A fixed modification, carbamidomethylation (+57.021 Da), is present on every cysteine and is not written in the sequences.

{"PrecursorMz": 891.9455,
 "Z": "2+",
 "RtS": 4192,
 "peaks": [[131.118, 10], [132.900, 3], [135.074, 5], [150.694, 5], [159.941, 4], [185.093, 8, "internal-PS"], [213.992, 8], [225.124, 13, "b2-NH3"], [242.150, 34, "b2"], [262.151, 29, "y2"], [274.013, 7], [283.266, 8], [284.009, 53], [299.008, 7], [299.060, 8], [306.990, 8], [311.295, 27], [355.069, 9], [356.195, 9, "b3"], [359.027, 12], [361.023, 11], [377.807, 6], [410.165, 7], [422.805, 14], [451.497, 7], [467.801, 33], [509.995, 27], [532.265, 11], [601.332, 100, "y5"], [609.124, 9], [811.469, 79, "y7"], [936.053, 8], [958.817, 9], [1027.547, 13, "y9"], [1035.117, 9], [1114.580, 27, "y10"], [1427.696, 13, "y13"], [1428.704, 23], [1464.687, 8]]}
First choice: LQNPSESSEPIPLESR
Confidence: 90%
Alternative assignments: nothing close
Molecular formula: C75H123N21O29; Protein: Alpha-S1-casein (CSN1S1, P47710); Stretches of unproven order: L1-Q2, P4-E6, S8-E9, P10-I11, P12-E14, S15-R16

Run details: This sample is of Homo sapiens origin. For digestion, trypsin was used. Frag. method: HCD.